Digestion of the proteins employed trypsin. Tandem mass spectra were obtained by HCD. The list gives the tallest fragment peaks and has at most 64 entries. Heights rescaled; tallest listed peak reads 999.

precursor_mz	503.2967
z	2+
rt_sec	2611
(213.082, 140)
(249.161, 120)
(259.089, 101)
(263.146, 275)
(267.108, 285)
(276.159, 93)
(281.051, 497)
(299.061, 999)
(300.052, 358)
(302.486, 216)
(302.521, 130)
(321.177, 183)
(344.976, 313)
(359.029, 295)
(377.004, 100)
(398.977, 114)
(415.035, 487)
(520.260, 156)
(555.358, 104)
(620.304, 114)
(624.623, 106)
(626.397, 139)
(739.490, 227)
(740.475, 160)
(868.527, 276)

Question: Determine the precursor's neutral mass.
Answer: The expression (m/z − 1.00728) × 2 evaluates to 1004.579 Da.

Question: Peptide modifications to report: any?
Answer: No, none.

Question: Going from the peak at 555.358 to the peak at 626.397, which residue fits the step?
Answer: For a gap of 71.039, the match is alanine (A), with residue mass 71.037.

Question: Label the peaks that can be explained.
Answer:
| m/z | ion |
|---|---|
| 267.108 | b_2 |
| 555.358 | y_5 |
| 626.397 | y_6 |
| 739.490 | y_7 |
| 868.527 | y_8 |

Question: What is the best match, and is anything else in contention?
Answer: HEIAPGIIR
Conf.: secure